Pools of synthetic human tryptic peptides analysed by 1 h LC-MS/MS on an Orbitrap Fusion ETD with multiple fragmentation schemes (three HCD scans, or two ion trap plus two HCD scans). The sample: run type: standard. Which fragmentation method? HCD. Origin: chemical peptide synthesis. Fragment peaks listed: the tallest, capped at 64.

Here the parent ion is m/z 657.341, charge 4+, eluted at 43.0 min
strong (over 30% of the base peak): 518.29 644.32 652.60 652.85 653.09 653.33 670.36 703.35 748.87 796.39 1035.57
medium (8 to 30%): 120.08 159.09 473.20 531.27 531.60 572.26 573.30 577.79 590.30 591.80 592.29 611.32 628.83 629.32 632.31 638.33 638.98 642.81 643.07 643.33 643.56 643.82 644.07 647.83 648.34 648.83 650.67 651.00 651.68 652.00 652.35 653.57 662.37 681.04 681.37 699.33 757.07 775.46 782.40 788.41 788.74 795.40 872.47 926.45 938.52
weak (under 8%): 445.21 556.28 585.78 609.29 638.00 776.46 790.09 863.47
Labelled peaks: 159.09 = W immonium; 518.29 = y9^2; 531.27 = b14^3; 531.60 = b14^3 M+1; 573.30 = b11^2; 611.32 = y10^2; 662.37 = y6; 703.35 = b13^2; 775.46 = y7; 796.39 = b14^2; 926.45 = b16^2; 938.52 = y8; 1035.57 = y9
First choice: AAVEHRHSSGLPYWPYLTAETLK (good)
Chemical formula: C121H180N32O34
Share of listed intensity explained: 33%
Bond coverage: 6 of 22
Order not fixed by the main ion series: A1-L11, P12-Y13, T18-K23